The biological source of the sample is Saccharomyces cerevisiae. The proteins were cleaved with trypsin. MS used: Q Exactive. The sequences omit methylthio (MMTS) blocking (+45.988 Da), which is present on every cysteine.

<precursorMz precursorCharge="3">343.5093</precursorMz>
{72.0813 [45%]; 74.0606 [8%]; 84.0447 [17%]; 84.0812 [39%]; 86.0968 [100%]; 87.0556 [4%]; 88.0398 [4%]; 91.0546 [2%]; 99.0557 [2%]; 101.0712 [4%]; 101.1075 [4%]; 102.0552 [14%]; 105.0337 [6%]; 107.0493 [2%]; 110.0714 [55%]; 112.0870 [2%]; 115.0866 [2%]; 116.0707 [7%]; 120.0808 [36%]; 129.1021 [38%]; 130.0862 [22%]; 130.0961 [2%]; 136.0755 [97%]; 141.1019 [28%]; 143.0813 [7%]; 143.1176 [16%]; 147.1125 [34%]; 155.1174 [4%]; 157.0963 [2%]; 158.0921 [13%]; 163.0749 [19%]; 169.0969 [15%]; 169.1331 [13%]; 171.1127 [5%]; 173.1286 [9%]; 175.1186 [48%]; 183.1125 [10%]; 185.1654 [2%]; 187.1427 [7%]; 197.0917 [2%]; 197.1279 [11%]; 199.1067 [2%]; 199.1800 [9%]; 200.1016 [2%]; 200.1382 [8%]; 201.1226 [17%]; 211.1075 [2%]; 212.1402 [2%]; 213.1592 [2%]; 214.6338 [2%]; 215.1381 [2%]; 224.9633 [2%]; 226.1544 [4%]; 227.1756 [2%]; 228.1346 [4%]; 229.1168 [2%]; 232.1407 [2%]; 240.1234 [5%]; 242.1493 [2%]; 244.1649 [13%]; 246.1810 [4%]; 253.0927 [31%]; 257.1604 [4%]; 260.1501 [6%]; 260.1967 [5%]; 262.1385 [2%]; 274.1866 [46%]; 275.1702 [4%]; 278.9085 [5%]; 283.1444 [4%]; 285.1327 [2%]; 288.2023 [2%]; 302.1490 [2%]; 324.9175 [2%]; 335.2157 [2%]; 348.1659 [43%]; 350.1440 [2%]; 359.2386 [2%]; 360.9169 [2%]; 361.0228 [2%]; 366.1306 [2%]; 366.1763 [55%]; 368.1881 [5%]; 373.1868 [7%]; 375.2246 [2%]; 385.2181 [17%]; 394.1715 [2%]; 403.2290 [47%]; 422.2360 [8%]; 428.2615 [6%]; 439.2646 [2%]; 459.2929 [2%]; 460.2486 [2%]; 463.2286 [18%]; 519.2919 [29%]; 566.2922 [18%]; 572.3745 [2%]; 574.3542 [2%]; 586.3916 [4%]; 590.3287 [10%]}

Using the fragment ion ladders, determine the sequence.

The precursor has m/z 343.5093 and charge 3+, which gives a neutral mass of 1027.506 Da.

The y-ion series, read from the C-terminus, with a start of 19.018 (water plus a proton):
y1 175.1186: +156.1008 = R
y2 274.1866: +99.0680 = V
y3 403.2290: +129.0424 = E
y4 566.2922: +163.0632 = Y
Subtract the last y ion from the whole peptide (MH+): 462.22 = an unresolved gap

For the b series, read from the N-terminus and start from a proton (1.007):
b2 253.0927: +252.0854 = a gap that could be D + H
b3 366.1763: +113.0836 = L/I
b4 463.2286: +97.0523 = P

The steps fix [gap 252.0854]LPYEVR, where a mass stands for residues that they leave open. Each L may be isoleucine.

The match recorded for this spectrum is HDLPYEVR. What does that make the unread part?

252.0854 Da is HD, whose residues add up to 252.086.
Peptide mass: 1027.509 Da (calculated).

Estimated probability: 99%
Peak labels: 86.0968: Imm-L/I | 136.0755: Imm-Y | 110.0714: Imm-H | 366.1763: b3 | 175.1186: y1 | 403.2290: y3 | 274.1866: y2 | 72.0813: Imm-V | 348.1659: b3-H2O | 253.0927: b2 | 566.2922: y4 | 463.2286: b4 | 201.1226: internal DL-CO | 84.0447: Imm-E-H2O | 385.2181: y3-H2O | 102.0552: Imm-E | 158.0921: y1-NH3 | 257.1604: y2-NH3 | 88.0398: Imm-D | 229.1168: internal DL | 112.0870: Imm-R-NH3